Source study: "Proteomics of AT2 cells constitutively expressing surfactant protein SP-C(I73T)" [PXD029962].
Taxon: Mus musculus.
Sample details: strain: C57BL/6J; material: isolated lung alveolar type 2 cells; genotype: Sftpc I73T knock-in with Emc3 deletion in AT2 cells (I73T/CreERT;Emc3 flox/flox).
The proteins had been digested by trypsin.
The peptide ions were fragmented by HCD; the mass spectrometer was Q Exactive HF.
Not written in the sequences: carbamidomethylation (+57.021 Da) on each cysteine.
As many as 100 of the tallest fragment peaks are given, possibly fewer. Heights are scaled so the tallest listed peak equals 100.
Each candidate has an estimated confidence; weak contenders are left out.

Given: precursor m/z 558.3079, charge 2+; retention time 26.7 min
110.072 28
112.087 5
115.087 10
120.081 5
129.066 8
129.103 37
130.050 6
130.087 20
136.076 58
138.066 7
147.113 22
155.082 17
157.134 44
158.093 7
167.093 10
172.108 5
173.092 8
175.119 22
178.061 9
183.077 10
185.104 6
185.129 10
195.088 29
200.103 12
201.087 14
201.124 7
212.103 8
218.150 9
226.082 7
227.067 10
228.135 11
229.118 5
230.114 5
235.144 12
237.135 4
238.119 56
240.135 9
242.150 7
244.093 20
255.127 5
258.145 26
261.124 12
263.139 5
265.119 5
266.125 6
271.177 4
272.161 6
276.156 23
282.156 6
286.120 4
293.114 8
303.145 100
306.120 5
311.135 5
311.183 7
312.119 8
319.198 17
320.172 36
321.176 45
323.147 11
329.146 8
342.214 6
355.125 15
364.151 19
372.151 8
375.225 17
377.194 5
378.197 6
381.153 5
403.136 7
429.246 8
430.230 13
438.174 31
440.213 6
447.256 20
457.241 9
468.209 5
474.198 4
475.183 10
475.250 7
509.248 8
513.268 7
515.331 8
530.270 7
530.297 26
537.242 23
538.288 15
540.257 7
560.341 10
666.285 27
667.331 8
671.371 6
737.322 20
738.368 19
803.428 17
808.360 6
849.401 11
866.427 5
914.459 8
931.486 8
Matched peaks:
| m/z | ion |
|---|---|
| 147.113 | y1 |
| 218.150 | y2 |
| 319.198 | y3 |
| 447.256 | y4 |
| 560.341 | y5 |
| 803.428 | y7 |
| 931.486 | y8 |
| 185.129 | b2 |
| 129.103 | y1-H2O |
| 130.087 | y1-NH3 |
| 201.124 | y2-NH3 |
| 429.246 | y4-H2O |
| 430.230 | y4-NH3 |
| 272.161 | y5-NH3(2+) |
| 671.371 | y6-NH3 |
| 914.459 | y8-NH3 |
| 457.241 | y8-H2O(2+) |
| 157.134 | a2 |
Shortlist:
* ALQDQIQTAK (99%)
PTMs: none
Molecular formula: C47H82N14O17
Explained intensity: 20%
Cleavages seen: 7 of 9
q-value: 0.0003
Organism: Mus musculus
Observed mass: 1114.601 Da